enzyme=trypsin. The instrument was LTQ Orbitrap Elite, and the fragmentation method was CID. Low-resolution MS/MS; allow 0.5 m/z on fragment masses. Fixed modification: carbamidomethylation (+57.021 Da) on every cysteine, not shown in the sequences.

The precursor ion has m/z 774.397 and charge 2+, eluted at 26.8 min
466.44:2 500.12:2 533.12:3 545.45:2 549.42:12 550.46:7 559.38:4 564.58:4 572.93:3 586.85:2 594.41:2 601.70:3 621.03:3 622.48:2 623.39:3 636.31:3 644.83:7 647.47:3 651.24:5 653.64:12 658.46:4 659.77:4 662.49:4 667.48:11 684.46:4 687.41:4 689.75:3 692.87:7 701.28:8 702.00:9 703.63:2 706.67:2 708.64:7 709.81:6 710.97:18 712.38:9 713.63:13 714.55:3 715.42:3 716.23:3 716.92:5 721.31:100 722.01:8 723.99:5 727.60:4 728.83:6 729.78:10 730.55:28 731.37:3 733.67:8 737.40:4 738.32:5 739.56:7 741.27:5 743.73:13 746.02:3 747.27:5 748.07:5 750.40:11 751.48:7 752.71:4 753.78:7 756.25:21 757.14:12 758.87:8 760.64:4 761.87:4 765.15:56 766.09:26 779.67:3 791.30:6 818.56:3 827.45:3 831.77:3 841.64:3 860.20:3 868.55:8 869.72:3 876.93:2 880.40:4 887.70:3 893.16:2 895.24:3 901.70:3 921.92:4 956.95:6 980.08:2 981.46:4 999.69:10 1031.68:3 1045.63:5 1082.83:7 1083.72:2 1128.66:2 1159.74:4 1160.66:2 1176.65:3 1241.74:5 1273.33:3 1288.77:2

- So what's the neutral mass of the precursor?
  Computed: 1546.779 Da. Method: (m/z − 1.00728) × 2.

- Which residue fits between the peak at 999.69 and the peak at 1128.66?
  The separation is 128.97, consistent with glutamate (E) at residue mass 129.04.

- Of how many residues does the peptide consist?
  Length: 13 residues.

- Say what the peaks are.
  466.44 (b4), 549.42 (y4 or b5-H2O), 662.49 (b6-H2O), 721.31 (y6), 765.15 (p-H2O(2+)), 868.55 (y7), 869.72 (y7 iso1), 999.69 (b9), 1128.66 (b10), 1241.74 (b11)

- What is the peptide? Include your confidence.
  KSLHTLFGDELCK
Match confidence: high, 95%